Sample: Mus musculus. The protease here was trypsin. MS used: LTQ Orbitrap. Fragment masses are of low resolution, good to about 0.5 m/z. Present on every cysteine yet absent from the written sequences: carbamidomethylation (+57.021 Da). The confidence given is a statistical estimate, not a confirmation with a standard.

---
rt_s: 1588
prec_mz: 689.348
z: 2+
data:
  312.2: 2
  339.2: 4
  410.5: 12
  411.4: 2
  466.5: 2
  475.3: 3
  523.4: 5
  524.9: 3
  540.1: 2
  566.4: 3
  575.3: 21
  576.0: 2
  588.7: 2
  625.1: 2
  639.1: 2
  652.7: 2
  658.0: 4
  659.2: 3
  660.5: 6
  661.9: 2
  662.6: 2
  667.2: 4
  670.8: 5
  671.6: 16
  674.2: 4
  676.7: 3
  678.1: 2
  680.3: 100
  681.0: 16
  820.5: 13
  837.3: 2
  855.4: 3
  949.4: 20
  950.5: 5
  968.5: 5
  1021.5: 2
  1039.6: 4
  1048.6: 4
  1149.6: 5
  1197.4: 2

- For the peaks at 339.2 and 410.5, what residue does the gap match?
  The separation is 71.3, consistent with alanine (A) at residue mass 71.0.

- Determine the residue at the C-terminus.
  Arginine, R.

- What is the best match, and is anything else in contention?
  EVTVECHIAGTR(+6.02), probability 0.99

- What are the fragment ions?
  680.3 precursor-18^2+; 575.3 y10^2+; 949.4 y8; 820.5 y7; 410.5 y4; 660.5 y6; 1149.6 y10; 968.5 b8; 523.4 y5; 1039.6 b9; 339.2 y3; 1048.6 y9; 524.9 y9^2+; 855.4 b7; 566.4 y10-18^2+; 475.3 y8^2+; 312.2 b3-18; 1021.5 b9-18; 411.4 y4 iso1

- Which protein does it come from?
  Sodium/potassium-transporting ATPase subunit beta-3 (Atp1b3, P97370), residues 244 to 255.

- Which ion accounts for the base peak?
  The annotation at m/z 680.3 is precursor-18^2+, which stands for the whole peptide after loss of water.

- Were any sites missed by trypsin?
  It has none.

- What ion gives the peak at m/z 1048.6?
  At m/z 1048.6: y9, corresponding to the last 9 residues (VECHIAGTR), charge 1+.